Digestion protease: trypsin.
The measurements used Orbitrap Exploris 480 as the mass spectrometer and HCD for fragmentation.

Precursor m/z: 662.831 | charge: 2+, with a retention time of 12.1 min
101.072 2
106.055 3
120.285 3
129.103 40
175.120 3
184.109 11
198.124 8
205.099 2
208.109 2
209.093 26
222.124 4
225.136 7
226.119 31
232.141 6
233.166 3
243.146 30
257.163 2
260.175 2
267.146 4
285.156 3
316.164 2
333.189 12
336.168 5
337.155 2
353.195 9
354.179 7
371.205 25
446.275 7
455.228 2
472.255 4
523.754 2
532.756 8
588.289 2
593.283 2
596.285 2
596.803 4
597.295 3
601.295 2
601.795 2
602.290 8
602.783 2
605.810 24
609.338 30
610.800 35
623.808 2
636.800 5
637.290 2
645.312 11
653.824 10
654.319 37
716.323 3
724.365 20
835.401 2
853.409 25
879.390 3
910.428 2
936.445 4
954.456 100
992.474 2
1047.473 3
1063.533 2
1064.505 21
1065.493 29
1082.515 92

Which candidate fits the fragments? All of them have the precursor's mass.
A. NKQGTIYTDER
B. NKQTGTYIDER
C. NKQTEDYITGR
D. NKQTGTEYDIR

C: NKQTEDYITGR. The b and y ion matches total 6 for A, 8 for B, 17 for C and 8 for D.

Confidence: 99%
Fragment matches: y8 = 954.456 | y9 = 1082.515 | precursor-NH3(2+) = 654.319 | b2-NH3 = 226.119 | y5 = 609.338 | b2 = 243.146 | y9-NH3 = 1065.493 | b3 = 371.205 | y7 = 853.409 | y10(2+) = 605.810 | y9-H2O = 1064.505 | y6 = 724.365 | y3 = 333.189 | precursor-H2O(2+) = 653.824 | b3-H2O = 353.195 | y9-H2O(2+) = 532.756 | b2-H2O = 225.136 | b3-NH3 = 354.179 | y4 = 446.275 | y2 = 232.141 | b4 = 472.255 | y8-H2O = 936.445 | y10-H2O(2+) = 596.803 | y10-NH3(2+) = 597.295 | b6 = 716.323 | y1 = 175.120 | b7 = 879.390 | y3-NH3 = 316.164 | b5 = 601.295 | b4-NH3 = 455.228 | b8 = 992.474 | y7-H2O = 835.401 | imm Q = 101.072 | KQ internal = 257.163